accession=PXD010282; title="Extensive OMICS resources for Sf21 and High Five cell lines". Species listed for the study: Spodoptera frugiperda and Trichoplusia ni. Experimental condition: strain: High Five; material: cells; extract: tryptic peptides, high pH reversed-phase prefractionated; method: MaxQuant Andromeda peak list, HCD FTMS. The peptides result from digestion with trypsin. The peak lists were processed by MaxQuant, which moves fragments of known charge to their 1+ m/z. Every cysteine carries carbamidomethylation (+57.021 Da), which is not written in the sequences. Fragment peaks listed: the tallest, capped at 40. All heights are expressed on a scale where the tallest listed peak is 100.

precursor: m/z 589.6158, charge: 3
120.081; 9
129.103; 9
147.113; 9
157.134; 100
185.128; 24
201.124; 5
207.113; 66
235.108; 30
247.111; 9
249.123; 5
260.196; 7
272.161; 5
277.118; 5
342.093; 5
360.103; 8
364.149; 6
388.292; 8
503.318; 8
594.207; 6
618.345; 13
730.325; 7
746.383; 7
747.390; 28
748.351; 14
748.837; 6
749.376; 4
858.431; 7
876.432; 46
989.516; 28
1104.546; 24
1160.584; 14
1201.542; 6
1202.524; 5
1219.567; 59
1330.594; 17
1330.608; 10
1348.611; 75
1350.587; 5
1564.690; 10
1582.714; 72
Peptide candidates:
  AISFEDDLEEDDKLK (confidence 0.99)
Calculated monoisotopic mass: 1765.8258 Da | Precursor error: -0.1 ppm | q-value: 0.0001 | Protein match: Ecotropic viral integration site 5 ortholog isoform X1 (LOC113495583, A0A7E5VPF0) | Location: 802-816 | Observed mass: 1765.826 Da
Peak annotations:
147.113 → y(1)
260.196 → y(2)
388.292 → y(3)
503.318 → y(4)
618.345 → y(5)
747.390 → y(6)
876.432 → y(7)
989.516 → y(8)
1104.546 → y(9)
1219.567 → y(10)
1348.611 → y(11)
748.351 → y(12) 2+
1582.714 → y(13)
185.128 → b(2)
272.161 → b(3)
129.103 → y(1)-H2O
858.431 → y(7)-H2O
1330.594 → y(11)-H2O
1564.690 → y(13)-H2O
157.134 → a(2)
201.124 → internal IS
207.113 → internal SF-CO
235.108 → internal SF
249.123 → internal FE-CO
277.118 → internal FE
342.093 → internal EDD-H2O
360.103 → internal EDD
364.149 → internal SFE
120.081 → imm(F)